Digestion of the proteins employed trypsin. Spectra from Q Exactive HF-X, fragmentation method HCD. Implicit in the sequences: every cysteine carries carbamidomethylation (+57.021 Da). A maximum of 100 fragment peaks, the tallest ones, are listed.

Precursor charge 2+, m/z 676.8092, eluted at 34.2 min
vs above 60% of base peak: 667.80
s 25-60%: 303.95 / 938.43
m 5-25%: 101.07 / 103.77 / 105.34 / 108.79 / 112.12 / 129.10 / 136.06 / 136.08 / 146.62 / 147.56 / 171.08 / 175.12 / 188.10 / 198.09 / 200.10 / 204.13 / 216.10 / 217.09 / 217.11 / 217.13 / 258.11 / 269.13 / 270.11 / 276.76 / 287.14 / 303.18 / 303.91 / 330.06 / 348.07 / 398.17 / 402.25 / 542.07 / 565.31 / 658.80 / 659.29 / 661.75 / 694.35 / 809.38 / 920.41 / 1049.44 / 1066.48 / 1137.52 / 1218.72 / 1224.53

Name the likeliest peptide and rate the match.
QSAQEDEYVQR
Estimated probability: 99%

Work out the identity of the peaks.
101.07: a1
136.08: immonium Y
175.12: y1
188.10: a2
198.09: b2-H2O
200.10: int. AQ
216.10: b2
258.11: int. QE
269.13: b3-H2O
270.11: b3-NH3
287.14: b3
303.18: y2
398.17: b4-NH3
402.25: y3
565.31: y4
667.80: p-H2O 2+
694.35: y5
809.38: y6
920.41: y7-H2O
938.43: y7
1049.44: y8-NH3
1066.48: y8
1137.52: y9

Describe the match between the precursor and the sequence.
m/z (calc) = 676.8075; error = +2.5 ppm.

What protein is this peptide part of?
Ral GTPase-activating protein subunit alpha-2 (Ralgapa2, A3KGS3), residues 1566 to 1576.